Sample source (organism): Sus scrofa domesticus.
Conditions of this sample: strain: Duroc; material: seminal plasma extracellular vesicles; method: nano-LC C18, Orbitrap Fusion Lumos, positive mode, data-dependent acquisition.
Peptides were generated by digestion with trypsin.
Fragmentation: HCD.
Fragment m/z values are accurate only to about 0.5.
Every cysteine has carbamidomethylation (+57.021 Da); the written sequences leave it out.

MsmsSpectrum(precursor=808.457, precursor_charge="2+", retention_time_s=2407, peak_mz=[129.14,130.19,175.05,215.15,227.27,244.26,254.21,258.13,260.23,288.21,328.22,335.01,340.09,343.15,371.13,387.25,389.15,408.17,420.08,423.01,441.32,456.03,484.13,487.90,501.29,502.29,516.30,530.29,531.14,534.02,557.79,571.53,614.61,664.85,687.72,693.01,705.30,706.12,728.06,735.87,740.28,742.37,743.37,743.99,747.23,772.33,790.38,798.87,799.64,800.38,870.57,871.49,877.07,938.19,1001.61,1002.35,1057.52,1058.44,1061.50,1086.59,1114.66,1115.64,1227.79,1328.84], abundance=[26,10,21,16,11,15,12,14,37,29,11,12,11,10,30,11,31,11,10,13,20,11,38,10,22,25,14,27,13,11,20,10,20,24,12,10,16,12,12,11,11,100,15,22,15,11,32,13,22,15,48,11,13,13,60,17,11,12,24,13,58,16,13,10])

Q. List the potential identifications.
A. {"TWTILMKPDQKVR": "99%"}

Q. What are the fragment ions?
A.
742.37	y6
1001.61	y8
1114.66	y9
870.57	y7
484.13	b4-H2O
260.23	a2
389.15	b3
371.13	b3-H2O
288.21	b2
530.29	y4
502.29	b4
501.29	y8²⁺
799.64	parent-H2O²⁺
175.05	y1
614.61	y10²⁺
1115.64	y9 13C
743.37	y6 13C
1086.59	b9
1227.79	y10
871.49	y7 13C
1328.84	y11

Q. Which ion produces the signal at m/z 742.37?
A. m/z 742.37 is labelled y6, which refers to the last 6 residues (PDQKVR), charge 1+.

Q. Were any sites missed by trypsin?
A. Total missed: 1 (after K11).

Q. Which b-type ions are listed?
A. b2, b3, b4 and b9.

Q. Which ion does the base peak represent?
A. Identity of m/z 742.37: y6 - the last 6 residues (PDQKVR), charge 1+.